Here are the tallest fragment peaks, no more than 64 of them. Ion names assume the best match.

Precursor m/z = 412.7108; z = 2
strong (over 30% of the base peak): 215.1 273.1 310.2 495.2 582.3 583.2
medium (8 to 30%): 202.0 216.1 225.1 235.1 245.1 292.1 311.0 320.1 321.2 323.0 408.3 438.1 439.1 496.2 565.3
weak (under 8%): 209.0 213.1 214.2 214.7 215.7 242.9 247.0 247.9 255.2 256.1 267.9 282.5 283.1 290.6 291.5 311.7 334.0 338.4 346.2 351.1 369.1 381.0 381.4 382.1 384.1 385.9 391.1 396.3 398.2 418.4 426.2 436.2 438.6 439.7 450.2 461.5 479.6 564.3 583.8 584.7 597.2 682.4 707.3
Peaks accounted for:
310.2 → y2 +YK
438.1 → y4 +GA
495.2 → y5 +G
582.3 → y6 +S
564.3 → y6-18
565.3 → y6-17
225.1 → b2-18
426.2 → b5-18
215.1 → a2
292.1 → y2-18 or y6^2
496.2 → y5 isotope
583.2 → y6 isotope
Interpretation: ELSGGAYK
Match confidence: confident, 98%
Calculated mass: 823.4076 Da
Precursor neutral mass: 823.407 Da
Order taken from the database: E1-L2, G5-A6, Y7-K8

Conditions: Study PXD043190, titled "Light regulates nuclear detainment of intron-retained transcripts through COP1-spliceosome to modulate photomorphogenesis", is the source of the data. Sample from Arabidopsis thaliana. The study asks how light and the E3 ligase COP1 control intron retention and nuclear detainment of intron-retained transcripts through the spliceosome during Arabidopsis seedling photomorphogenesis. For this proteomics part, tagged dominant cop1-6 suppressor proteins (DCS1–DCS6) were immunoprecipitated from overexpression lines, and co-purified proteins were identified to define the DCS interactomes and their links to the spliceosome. Experimental condition: genotype: DCS5 overexpression (YFP tag); treatment: immunoprecipitation bait DCS5 (YFP tag). Digestion was done with trypsin. Instrument and fragmentation method: Orbitrap Fusion, HCD. Fragment m/z values are accurate only to about 0.5.